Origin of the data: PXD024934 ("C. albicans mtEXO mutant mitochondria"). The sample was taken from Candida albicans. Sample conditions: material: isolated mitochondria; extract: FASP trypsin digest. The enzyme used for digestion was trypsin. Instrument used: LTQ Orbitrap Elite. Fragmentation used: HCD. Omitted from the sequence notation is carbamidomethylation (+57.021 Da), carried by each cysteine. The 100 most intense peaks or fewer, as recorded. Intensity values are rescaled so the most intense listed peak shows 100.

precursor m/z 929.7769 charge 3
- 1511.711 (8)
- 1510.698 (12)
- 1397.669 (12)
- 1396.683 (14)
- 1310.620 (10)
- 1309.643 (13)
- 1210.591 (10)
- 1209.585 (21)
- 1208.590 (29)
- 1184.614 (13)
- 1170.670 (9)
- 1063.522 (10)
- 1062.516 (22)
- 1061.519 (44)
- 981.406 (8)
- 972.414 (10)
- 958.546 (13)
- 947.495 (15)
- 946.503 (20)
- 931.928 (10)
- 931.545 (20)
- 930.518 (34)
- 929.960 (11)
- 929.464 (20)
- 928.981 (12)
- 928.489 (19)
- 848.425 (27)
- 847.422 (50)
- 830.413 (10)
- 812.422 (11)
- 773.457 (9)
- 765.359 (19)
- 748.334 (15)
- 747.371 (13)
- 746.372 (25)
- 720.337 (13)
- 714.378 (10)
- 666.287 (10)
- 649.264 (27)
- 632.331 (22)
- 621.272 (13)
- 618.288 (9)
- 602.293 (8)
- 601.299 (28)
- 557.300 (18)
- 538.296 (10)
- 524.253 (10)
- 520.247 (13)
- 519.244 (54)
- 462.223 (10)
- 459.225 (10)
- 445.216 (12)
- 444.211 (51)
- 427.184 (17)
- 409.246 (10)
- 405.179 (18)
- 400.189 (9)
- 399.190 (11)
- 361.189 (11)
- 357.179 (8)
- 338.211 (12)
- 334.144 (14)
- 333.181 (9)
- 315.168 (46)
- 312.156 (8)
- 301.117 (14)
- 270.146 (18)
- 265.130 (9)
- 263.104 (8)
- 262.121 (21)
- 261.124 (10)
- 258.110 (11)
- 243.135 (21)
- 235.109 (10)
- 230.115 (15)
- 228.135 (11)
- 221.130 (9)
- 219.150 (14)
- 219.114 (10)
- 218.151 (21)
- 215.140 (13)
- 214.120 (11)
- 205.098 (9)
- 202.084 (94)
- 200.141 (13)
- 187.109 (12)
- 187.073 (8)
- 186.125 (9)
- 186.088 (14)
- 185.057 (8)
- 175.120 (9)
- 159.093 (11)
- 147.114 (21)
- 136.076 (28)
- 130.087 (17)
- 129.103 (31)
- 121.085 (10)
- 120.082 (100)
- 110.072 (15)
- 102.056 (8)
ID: SNLEISSVGQDFNSTFDVTNLGEDAK (99%)
Mass error: +7.4 ppm; Explained intensity: 60%; Cleavages seen: 18 of 25; Protein: NADH-ubiquinone oxidoreductase 78 kDa subunit, mitochondrial (CAALFM_CR10140WA, A0A1D8PU51); Residues: 422-447; Residues the ladder does not order: S1-N2, S6-F12
Fragment assignments: 102.056 -> immonium E, 120.082 -> immonium F, 121.085 -> immonium F iso1, 129.103 -> y1-H2O, 130.087 -> y1-NH3, 147.114 -> y1, 185.057 -> b2-NH3, 186.088 -> int. GQ, 187.073 -> int. GE, 187.109 -> int. SV, 200.141 -> y2-H2O, 202.084 -> b2, 215.140 -> int. LE-CO, 218.151 -> y2, 228.135 -> int. NL, 235.109 -> int. DF-CO, 243.135 -> int. LE, 262.121 -> int. FN, 263.104 -> int. DF, 301.117 -> int. GQD, 315.168 -> b3, 333.181 -> y3, 357.179 -> int. NLE, 427.184 -> b4-NH3, 444.211 -> b4, 445.216 -> b4 iso1, 462.223 -> y4, 519.244 -> y5, 520.247 -> y5 iso1, 557.300 -> b5, 632.331 -> y6, 746.372 -> y7, 747.371 -> y7 iso1, 812.422 -> b8-H2O, 847.422 -> y8, 848.425 -> y8 iso1, 946.503 -> y9, 1061.519 -> y10, 1062.516 -> y10 iso1, 1063.522 -> y10 iso2, 1208.590 -> y11, 1209.585 -> y11 iso1, 1210.591 -> y11 iso2, 1309.643 -> y12, 1396.683 -> y13, 1510.698 -> y14, 1511.711 -> y14 iso1